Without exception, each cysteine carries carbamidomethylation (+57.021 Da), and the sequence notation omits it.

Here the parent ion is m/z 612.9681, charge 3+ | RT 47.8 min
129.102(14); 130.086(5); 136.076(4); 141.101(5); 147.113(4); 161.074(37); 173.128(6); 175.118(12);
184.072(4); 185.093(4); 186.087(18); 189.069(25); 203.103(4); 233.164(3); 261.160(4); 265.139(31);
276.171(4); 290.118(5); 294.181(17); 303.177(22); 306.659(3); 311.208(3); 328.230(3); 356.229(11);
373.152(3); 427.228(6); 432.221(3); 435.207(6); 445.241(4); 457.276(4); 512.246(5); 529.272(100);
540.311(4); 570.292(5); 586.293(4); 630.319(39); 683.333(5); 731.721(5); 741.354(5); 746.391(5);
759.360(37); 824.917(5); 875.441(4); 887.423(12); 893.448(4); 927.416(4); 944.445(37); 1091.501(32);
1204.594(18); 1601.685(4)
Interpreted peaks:
m/z 175.118: y1
m/z 303.177: y2
m/z 432.221: y3
m/z 529.272: y4
m/z 265.139: y4^2+
m/z 630.319: y5
m/z 759.360: y6
m/z 887.423: y7
m/z 944.445: y8
m/z 1091.501: y9
m/z 1204.594: y10
m/z 824.917: y13^2+
m/z 189.069: b2
m/z 290.118: b3
m/z 746.391: b6
m/z 893.448: b7
m/z 512.246: y4-NH3
m/z 306.659: y5-H2O^2+
m/z 741.354: y6-H2O
m/z 435.207: y7-H2O^2+
m/z 927.416: y8-NH3
m/z 373.152: b4-H2O
m/z 875.441: b7-H2O
m/z 161.074: a2
m/z 185.093: internal TT-H2O
m/z 186.087: internal GQ
m/z 203.103: internal TT
m/z 233.164: internal LF-CO
m/z 261.160: internal LF
m/z 356.229: internal K[GG]L
m/z 427.228: internal TTK[GG]-H2O
m/z 445.241: internal TTK[GG]
m/z 457.276: internal TK[GG]L
Ranking: {"GMTTK[GG]LFGQETPEQR": 0.99}
Explained intensity: 84%
Backbone bonds with an ion: 12 of 14
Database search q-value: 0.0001
Neutral mass: 1835.882 Da
Order not fixed by the main ion series: G1-M2, T4-K5

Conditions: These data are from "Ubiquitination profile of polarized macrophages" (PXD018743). This one is from Mus musculus. The study profiles protein ubiquitination in mouse macrophages polarized by different stimuli. Macrophages treated with PBS (control), LPS (pro-inflammatory) or IL-4 (alternative stimulation) were subjected to ubiquitin-remnant (K-ε-GG) peptide enrichment and label-free LC-MS/MS, one run per condition. Sample details: material: macrophages; treatment: interleukin-4; extract: K-ε-GG ubiquitin remnant peptide enrichment. Protease for the digest: trypsin. Acquisition details: instrument Q Exactive, fragmentation HCD.